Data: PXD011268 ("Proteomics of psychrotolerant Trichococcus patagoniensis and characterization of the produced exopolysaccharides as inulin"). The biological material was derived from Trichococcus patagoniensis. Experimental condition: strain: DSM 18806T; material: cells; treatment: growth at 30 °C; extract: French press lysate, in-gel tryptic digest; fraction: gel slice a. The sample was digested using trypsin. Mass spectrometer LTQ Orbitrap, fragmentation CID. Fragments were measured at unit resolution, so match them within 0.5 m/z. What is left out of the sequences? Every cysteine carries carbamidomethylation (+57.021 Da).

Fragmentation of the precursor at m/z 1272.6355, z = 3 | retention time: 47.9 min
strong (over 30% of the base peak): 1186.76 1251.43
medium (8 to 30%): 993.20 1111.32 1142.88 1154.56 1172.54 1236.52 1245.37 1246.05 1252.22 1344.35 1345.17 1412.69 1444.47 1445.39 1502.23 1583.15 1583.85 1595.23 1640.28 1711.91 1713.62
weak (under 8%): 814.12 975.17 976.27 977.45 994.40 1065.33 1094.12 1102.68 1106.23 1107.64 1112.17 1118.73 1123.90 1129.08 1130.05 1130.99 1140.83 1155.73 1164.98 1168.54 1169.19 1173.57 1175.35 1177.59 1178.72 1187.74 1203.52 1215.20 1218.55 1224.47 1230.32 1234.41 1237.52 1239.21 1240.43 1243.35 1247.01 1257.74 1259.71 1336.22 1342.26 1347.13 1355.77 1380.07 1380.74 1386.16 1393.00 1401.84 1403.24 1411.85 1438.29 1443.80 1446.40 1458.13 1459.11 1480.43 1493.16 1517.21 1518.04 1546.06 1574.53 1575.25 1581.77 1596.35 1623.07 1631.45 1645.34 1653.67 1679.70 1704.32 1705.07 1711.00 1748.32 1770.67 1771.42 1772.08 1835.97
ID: M(+15.99)GADFLYSLDTLHDRLNANAHPIQLPIGSEDTFK
Estimated confidence: confident, 99%
Theoretical neutral mass: 3814.8625 Da
Bonds covered: 12 of 33
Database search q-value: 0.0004
Order not fixed by the main ion series: M1-D4, S8-D10, L12-H13, R15-H21, P22-I23, P26-K34
Fragment ions: y9 at 993.20, y10 at 1106.23, y11 at 1234.41, y13 at 1444.47, y24 2+ at 1344.35, y27 2+ at 1502.23, y28 2+ at 1583.15, y29 2+ at 1640.28, y30 2+ at 1713.62, b7 at 814.12, b10 at 1129.08, b11 at 1230.32, b13 at 1480.43, b14 at 1595.23, b21 2+ at 1186.76, y20 2+ or b10-H2O at 1111.32, b10 isotope at 1130.05, y13 isotope at 1445.39, b14 isotope at 1596.35